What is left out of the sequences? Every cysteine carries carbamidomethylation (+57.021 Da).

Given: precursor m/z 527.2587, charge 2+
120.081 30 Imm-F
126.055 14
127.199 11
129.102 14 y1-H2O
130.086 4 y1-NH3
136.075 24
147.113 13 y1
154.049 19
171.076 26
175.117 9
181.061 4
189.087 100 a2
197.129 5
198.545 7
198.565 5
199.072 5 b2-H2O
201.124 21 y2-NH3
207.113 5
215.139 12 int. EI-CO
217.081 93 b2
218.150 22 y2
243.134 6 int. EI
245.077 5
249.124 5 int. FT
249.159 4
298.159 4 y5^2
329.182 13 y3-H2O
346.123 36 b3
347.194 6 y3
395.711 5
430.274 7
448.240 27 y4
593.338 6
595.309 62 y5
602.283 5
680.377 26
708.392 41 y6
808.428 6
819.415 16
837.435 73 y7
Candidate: SEEIFTEAK
Est. probability: 99%
Chemical formula: C46H72N10O18 | Calculated mass: 1052.5026 Da | Intensity explained: 74% | Bonds covered: 7 of 8 | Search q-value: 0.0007 | Residues whose order the peaks leave open: S1-E2

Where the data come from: The digesting enzyme was trypsin. Fragmentation technique: HCD.